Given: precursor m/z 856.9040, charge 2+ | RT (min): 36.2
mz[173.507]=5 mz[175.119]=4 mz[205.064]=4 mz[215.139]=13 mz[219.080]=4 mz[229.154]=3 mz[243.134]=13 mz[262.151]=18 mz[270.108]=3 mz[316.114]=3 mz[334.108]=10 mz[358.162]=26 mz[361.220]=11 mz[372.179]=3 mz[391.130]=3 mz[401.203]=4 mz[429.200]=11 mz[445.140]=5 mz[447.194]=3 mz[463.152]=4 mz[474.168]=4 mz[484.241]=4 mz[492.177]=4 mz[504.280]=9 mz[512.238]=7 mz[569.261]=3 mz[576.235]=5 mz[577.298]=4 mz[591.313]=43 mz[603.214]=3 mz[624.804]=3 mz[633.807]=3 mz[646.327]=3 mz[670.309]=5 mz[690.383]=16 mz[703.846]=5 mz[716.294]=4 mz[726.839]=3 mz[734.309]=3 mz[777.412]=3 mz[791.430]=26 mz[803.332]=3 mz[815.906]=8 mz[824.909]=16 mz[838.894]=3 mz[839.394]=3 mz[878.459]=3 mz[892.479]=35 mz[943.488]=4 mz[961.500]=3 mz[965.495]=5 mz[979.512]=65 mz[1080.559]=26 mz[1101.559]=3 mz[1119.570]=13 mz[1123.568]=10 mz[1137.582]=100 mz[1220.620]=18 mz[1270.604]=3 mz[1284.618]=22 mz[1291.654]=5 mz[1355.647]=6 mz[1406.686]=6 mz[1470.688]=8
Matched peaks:
y1 +R 175.119
y2 +S 262.151
y3 +V 361.220
y4 +E[Methyl] 504.280
y5 +S 591.313
y6 +V 690.383
y7 +T 791.430
y8 +T 892.479
y9 +S 979.512
y10 +T 1080.559
y11 +G 1137.582
y12 +M[Oxidation] 1284.618
y13 +A 1355.647
y14 +D 1470.688
b2 +LE 243.134
b3 +D 358.162
b4 +A 429.200
b5 +M[Oxidation] 576.235
b7 +GT 734.309
y9-18 961.500
y11-18 1119.570
y12-64 1220.620
y12-18^2 633.807
y13-64 1291.654
y14-64 1406.686
y14-18^2 726.839
b5-64 512.238
b6-64 569.261
b7-64 670.309
b7-18 716.294
b8-18 803.332
a2 215.139
a4 401.203
precursor-64^2 824.909
int(M[Oxidation]G) 205.064
int(AM[Oxidation]) 219.080
int(EDA) 316.114
int(DAM[Oxidation]) 334.108
int(DAM[Oxidation]G) 391.130
int(EDAM[Oxidation]) 463.152
Proposed sequence: LEDAM[Oxidation]GTSTTVSE[Methyl]VSR
Certainty: 90%
Mods: oxidation on M5 and methylation on E13; Calculated monoisotopic mass: 1711.7934 Da; Explained intensity: 86%; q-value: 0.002; Protein: Paramyosin (MEDL_24660, A0A8S3RM96); Protein positions: 76-91

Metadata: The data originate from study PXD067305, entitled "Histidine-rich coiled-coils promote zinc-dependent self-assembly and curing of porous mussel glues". In terms of species, the sample is from Mytilus edulis. Gel bands reduced with DTT, alkylated with iodoacetic acid, trypsin digested; nano-LC on Acclaim PepMap C18, 3 h 2-35% acetonitrile gradient; Orbitrap Fusion, MS1 120,000 resolution, HCD MS2 at top speed. Digested with trypsin. Instrument | Orbitrap Fusion.